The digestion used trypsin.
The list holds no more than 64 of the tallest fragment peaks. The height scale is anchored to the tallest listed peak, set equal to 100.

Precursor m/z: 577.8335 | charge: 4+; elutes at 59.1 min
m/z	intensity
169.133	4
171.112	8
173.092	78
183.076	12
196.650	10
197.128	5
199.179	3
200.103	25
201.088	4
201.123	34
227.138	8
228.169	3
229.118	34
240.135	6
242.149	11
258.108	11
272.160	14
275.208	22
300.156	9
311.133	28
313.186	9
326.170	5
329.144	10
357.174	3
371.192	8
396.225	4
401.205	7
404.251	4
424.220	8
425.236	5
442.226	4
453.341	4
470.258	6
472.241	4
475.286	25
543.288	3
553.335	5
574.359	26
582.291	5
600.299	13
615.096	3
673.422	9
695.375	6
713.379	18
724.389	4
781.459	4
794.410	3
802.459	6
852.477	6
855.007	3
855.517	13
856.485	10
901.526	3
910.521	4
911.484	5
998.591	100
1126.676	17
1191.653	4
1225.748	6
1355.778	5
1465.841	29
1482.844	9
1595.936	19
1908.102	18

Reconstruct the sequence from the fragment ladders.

Precursor: m/z 577.8335; charge: 4+; neutral mass: 2307.305 Da.

For the y series, read from the C-terminus and start from water plus a proton (19.018):
y2 275.208: +256.190 = perhaps K + K
y3 404.251: +129.043 = E
y4 475.286: +71.035 = A
y5 574.359: +99.073 = V
y6 673.422: +99.063 = V
y7 802.459: +129.037 = E
y8 901.526: +99.067 = V
y9 998.591: +97.065 = P
y10 1126.676: +128.085 = K
y11 1225.748: +99.072 = V
y13 1482.844: +257.096 = a gap, perhaps C(+57.02) + P, or E + Q
y14 1595.936: +113.092 = L/I
y? 1908.102: +312.166 = a stretch of undetermined residues
Subtracting the last y ion from MH+: 400.21 = a stretch of undetermined residues

b series from the N-terminal end, starting value H+ (1.007):
b2 173.092: +172.085 = a gap, perhaps A + T
b3 272.160: +99.068 = V
b4 401.205: +129.045 = E
b5 472.241: +71.036 = A
b6 600.299: +128.058 = Q
b7 713.379: +113.080 = L/I

From these steps alone: [gap 172.085]VEAQLL[gap 257.096]VKPVEVVAE[gap 256.190]. L = Leu or Ile.

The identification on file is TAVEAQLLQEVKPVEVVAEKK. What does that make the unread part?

- TA: calculated 172.085, observed 172.085
- QE: calculated 257.101, observed 257.096
- KK: calculated 256.190, observed 256.190
The peptide's calculated mass is 2307.305 Da.

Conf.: 99%
Peak assignments: 169.133 int. PV-CO, 171.112 int. AV, 173.092 b2, 183.076 int. EA-H2O, 197.128 int. PV, 200.103 int. AQ, 201.088 int. EA, 201.123 int. VE-CO, 228.169 int. VK, 229.118 int. VE, 242.149 int. QL, 258.108 int. QE, 272.160 b3, 275.208 y2, 300.156 int. AVE, 311.133 int. EAQ-H2O, 313.186 int. AQL, 326.170 int. PVE, 329.144 int. EAQ, 357.174 int. QEV, 371.192 int. LQE, 401.205 b4, 404.251 y3, 425.236 int. PVEV, 442.226 int. EAQL, 470.258 int. LQEV, 472.241 b5, 475.286 y4, 574.359 y5, 582.291 b6-H2O, 600.299 b6, 673.422 y6, 695.375 b7-H2O, 713.379 b7, 802.459 y7, 855.007 y15 2+, 901.526 y8, 910.521 y16-NH3 2+, 998.591 y9, 1126.676 y10, 1225.748 y11, 1465.841 y13-NH3, 1482.844 y13, 1595.936 y14, 1908.102 y17